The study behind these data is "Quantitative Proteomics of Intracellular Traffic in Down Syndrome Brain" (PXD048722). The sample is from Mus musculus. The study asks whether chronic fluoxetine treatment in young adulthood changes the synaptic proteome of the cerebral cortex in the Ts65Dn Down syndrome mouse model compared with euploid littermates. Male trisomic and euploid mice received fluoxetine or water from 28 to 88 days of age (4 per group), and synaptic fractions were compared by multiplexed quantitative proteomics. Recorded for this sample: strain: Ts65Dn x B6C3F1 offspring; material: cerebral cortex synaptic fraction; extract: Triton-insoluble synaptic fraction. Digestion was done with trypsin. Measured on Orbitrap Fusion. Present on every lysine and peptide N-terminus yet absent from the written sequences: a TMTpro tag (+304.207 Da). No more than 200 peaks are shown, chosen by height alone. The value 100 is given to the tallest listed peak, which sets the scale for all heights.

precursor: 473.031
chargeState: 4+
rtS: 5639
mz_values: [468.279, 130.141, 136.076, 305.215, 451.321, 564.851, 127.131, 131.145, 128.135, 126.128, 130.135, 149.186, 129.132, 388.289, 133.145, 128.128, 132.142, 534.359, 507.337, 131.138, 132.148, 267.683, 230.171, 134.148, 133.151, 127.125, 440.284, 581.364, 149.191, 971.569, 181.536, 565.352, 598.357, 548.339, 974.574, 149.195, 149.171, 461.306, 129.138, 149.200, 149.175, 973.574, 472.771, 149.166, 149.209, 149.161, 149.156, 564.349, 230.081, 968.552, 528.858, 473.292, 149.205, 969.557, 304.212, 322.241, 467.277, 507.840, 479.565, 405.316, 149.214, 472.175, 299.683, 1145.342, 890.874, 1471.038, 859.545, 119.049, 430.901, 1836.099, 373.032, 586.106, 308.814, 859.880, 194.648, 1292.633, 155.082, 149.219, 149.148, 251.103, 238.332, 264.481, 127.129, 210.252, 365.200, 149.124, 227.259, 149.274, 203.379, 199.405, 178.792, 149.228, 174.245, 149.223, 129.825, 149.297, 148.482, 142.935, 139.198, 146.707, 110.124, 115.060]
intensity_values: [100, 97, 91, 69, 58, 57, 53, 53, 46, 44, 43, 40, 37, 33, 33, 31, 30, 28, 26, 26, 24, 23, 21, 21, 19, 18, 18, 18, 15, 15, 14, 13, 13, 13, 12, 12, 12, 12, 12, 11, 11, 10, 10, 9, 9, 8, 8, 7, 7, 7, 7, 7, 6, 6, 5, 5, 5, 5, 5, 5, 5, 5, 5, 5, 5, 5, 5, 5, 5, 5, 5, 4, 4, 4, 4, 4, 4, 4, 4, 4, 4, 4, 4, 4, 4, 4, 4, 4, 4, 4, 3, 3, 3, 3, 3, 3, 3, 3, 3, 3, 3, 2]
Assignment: YIKDYM(+15.99)K, 0.99
Mods: oxidation on M6; Formula: C69[13C]21H144N12[15N]6O22S; Calculated monoisotopic mass: 1888.0950 Da; From protein: Translationally-controlled tumor protein (Tpt1, P63028); Position in protein: 91-97; Organism: Mus musculus; Observed mass: 1888.095 Da; Order not shown by the fragments: none
Explained peaks: 468.279 is b1, 130.141 is reporter, 136.076 is immonium Y, 305.215 is cleaved tag, 451.321 is y1, 564.851 is b4^2, 127.131 is reporter, 131.145 is reporter, 128.135 is reporter, 126.128 is reporter, 130.135 is reporter, 129.132 is reporter, 133.145 is reporter, 128.128 is reporter, 132.142 is reporter, 534.359 is y2-CH4SO, 507.337 is b3^2, 131.138 is reporter, 132.148 is reporter, 267.683 is y2-CH4SO^2, 134.148 is reporter, 133.151 is reporter, 127.125 is reporter, 440.284 is a1, 581.364 is b2, 565.352 is b4^2 M+1, 598.357 is y2, 129.138 is reporter, 507.840 is b3^2 M+1, 299.683 is y2^2, 127.129 is reporter